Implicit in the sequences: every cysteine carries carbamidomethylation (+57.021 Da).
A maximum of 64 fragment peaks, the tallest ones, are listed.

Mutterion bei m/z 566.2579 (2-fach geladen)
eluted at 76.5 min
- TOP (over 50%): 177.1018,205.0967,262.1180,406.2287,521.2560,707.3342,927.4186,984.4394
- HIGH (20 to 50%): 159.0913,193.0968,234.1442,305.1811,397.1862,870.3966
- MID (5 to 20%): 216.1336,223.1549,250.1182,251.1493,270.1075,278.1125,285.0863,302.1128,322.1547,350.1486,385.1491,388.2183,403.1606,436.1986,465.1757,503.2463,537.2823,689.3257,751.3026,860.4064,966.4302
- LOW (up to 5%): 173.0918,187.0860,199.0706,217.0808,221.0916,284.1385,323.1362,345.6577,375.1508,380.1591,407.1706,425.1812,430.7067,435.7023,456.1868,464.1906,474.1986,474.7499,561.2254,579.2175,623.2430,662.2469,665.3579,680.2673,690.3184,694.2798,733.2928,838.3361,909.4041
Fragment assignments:
y2	234.14
y3	305.18
y4	406.23
y5	521.26
y6	707.33
y7	870.40
y7(2+)	435.70
y8	927.42
y9	984.44
b2	205.10
b3	262.12
b4	425.18
y2-18	216.13
y4-18	388.22
y5-18	503.25
y6-18	689.33
y6-17(2+)	345.66
y8-18	909.40
y9-18	966.43
b2-18	187.09
b4-18	407.17
a2	177.10
a4	397.19
int(TA)	173.09
int(GY-28)	193.10
int(DT-18)	199.07
int(DT)	217.08
int(GY)	221.09
int(GGY)	278.11
int(WD)	302.11
int(YW-28)	322.15
int(YW)	350.15
int(DTAS)	375.15
int(WDT-18)	385.15
int(WDT)	403.16
int(GGYW)	464.19
int(YWD)	465.18
int(WDTA)	474.20
imm W	159.09
Peptide: FGGYWDTASK - confident, 99%
Molecular formula: C53H70N12O16
Calculated monoisotopic mass: 1130.5033 Da
Matched intensity: 88%
Precursor neutral mass: 1130.501 Da

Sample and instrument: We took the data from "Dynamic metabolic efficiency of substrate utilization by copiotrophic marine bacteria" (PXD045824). The study covers Alteromonas macleodii and Ruegeria pomeroyi DSS-3. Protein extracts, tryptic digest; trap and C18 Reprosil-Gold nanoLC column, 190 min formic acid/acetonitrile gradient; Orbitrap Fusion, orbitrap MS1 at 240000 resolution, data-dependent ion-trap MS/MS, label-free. Sample details: strain: DSS-3; material: cells; medium: acetate. Proteolysis was carried out with trypsin. Spectrometer: Orbitrap Fusion.